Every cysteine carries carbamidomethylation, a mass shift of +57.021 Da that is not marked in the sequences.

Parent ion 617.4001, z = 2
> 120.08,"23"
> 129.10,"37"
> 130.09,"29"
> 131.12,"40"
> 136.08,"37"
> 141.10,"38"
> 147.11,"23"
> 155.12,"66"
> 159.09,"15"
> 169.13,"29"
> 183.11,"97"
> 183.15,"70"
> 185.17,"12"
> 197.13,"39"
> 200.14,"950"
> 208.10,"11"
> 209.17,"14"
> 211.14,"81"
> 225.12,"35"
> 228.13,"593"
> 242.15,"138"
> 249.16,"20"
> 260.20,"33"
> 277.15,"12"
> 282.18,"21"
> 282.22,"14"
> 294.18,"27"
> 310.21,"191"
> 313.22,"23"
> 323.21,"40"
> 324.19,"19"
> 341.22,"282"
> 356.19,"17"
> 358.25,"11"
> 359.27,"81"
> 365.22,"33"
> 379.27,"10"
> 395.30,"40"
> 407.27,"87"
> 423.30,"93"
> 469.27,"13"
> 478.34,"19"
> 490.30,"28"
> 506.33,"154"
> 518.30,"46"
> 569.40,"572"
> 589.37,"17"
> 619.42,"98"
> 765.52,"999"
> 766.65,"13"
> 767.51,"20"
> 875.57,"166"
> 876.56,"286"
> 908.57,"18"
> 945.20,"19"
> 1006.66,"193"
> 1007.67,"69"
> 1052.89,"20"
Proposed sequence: NILQPVPIVIK (prob. 0.99)
Precursor mass error: +0.0 ppm
Bonds covered: 7 of 10
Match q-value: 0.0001
Source protein: eIF3h C-terminal domain-containing protein (PF3D7_1419700, Q8ILQ3)
Residues: 351-361
Taxon: Plasmodium falciparum
Assignments: 765.52 y7 | 200.14 a2 | 228.13 b2 | 569.40 y5 | 876.56 y8-NH3 | 341.22 b3 | 1006.66 y9 | 310.21 internal VPI | 506.33 internal PVPIV | 242.15 internal LQ | 619.42 internal PVPIVI | 423.30 internal PIVI | 407.27 internal PVPI | 211.14 internal PI | 359.27 y3 | 183.15 internal PI-CO | 323.21 b3-H2O | 197.13 internal PV | 129.10 y1-H2O | 260.20 y2 | 169.13 internal PV-CO | 130.09 y1-NH3 | 294.18 internal PVP | 313.22 a3 | 147.11 y1 | 324.19 b3-NH3 | 469.27 b4

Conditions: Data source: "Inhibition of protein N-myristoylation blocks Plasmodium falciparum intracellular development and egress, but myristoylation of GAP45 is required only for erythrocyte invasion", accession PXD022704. Sample organism: Plasmodium falciparum 3D7. Recorded for this sample: strain: 3D7; material: schizont-stage parasites (saponin-lysed infected erythrocytes); treatment: vehicle (DMSO); time: 11 hours labelling, 34 to 45 hours post-invasion; medium: RPMI 1640 with Albumax II; extract: YnMyr-labelled proteins, neutravidin enriched. Enzyme used for proteolysis: trypsin. The mass spectrometer was Q Exactive.